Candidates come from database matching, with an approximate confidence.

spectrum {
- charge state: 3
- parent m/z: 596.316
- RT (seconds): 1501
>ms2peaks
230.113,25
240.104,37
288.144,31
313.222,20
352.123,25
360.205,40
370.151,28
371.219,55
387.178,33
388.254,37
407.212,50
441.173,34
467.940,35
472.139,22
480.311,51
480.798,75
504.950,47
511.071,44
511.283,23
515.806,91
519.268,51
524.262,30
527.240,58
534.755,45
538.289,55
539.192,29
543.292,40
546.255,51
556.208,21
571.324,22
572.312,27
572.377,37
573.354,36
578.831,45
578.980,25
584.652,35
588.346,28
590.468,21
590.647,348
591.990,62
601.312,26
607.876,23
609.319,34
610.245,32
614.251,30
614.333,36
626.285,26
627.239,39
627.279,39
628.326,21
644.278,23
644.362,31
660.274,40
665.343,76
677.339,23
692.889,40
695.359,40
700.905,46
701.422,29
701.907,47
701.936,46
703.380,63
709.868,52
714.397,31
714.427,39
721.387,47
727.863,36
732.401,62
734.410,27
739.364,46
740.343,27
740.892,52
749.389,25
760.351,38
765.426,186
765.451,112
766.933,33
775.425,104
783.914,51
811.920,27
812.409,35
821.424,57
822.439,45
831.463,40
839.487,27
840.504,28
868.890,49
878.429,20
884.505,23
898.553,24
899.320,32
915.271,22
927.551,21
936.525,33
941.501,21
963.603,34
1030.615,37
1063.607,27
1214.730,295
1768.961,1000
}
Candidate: QEEWALAKKDEAVAAK
ID confidence: 99%
Mods: none; Backbone bonds with an ion: 9 of 15; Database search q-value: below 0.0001; Measured neutral mass: 1785.926 Da
Matched peaks: 230.11 a2 | 240.10 b2-18 | 388.25 y4 | 515.81 y10(2+) | 556.21 b4-17 | 571.32 y6-17 | 588.35 y6 | 590.65 precursor-17(3+) | 607.88 y12(2+) | 627.24 b5-17 | 644.28 b5 | 700.91 y13(2+) | 703.38 y7 | 739.36 b6-18 | 740.34 b6-17 | 740.89 b13-18(2+) | 765.43 y14(2+) | 811.92 b15-18(2+) | 812.41 b15-17(2+) | 821.42 y15-17(2+) | 831.46 y8 | 1030.62 y10 | 1214.73 y12

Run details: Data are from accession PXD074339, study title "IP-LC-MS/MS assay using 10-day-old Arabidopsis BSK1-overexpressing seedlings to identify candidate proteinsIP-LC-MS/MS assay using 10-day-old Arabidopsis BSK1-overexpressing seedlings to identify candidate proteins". In terms of species, the sample is from Arabidopsis thaliana. The peptides come from proteins digested with trypsin. Instrument and fragmentation method: timsTOF Pro, CID.